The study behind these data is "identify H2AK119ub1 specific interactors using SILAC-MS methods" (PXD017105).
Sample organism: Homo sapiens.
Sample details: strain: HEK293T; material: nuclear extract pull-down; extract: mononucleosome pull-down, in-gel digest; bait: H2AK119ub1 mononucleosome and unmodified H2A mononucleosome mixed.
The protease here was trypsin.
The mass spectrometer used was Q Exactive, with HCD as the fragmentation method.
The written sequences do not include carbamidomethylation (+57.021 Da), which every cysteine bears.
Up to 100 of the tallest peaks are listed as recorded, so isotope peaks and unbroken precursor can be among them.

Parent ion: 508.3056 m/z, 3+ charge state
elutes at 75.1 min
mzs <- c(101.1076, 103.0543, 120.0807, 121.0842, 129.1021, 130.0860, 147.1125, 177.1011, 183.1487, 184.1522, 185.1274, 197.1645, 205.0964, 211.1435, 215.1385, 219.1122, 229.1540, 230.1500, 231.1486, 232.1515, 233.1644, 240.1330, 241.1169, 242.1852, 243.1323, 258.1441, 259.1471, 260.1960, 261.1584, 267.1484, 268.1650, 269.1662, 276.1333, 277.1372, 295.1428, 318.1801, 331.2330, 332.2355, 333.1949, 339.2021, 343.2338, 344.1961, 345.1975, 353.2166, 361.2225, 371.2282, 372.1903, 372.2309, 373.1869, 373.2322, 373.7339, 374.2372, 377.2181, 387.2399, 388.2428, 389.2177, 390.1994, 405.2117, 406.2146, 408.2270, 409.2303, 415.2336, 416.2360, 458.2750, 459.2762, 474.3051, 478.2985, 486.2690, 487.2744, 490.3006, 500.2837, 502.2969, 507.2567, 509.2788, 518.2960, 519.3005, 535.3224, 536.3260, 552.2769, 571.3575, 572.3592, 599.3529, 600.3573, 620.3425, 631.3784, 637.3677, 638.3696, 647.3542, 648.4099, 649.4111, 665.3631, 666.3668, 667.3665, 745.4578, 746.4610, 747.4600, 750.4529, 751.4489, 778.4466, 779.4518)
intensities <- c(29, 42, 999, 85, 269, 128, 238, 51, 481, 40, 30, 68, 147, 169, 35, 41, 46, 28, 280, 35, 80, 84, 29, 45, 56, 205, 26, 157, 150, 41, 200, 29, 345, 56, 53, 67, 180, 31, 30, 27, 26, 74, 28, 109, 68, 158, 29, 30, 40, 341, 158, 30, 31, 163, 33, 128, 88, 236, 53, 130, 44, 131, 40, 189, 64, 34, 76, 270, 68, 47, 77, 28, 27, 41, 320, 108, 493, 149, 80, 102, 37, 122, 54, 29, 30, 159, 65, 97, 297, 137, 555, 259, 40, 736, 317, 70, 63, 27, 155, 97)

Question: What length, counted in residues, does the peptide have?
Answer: A total of 13 residues.

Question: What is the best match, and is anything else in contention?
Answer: KELFFLPLGFALK (99%)

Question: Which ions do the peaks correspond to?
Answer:
101.1076 a1
120.0807 imm F
121.0842 imm F iso1
129.1021 y1-18
130.0860 y1-17
147.1125 y1
177.1011 int. GF-28
183.1487 int. LP-28
184.1522 int. LP-28 iso1
185.1274 int. AL
205.0964 int. GF
211.1435 int. LP
215.1385 int. EL-28
219.1122 int. FA
230.1500 a2
233.1644 int. LF-28
240.1330 b2-18
241.1169 b2-17
242.1852 y2-18
243.1323 int. EL
258.1441 b2
259.1471 b2 iso1
260.1960 y2
261.1584 int. LF
267.1484 int. FF-28
268.1650 y5^2
276.1333 int. GFA
277.1372 int. GFA iso1
295.1428 int. FF
318.1801 int. LGF
331.2330 y3
332.2355 y3 iso1
343.2338 a3
353.2166 b3-18
371.2282 b3
372.1903 int. ELF-18
372.2309 b3 iso1
373.2322 y7^2
373.7339 y7^2 iso1
374.2372 y7^2 iso2
389.2177 int. LGFA
390.1994 int. ELF
408.2270 int. LFF
409.2303 int. LFF iso1
415.2336 int. PLGF
416.2360 int. PLGF iso1
478.2985 y4
486.2690 int. PLGFA
487.2744 int. PLGFA iso1
490.3006 a4
500.2837 b4-18
502.2969 parent-18^3
518.2960 b4
519.3005 b4 iso1
535.3224 y5
536.3260 y5 iso1
599.3529 int. PLGFAL
600.3573 int. PLGFAL iso1
631.3784 y6-17
637.3677 a5
638.3696 a5 iso1
647.3542 b5-18
648.4099 y6
649.4111 y6 iso1
665.3631 b5
666.3668 b5 iso1
667.3665 b5 iso2
745.4578 y7
746.4610 y7 iso1
747.4600 y7 iso2
750.4529 a6
778.4466 b6
779.4518 b6 iso1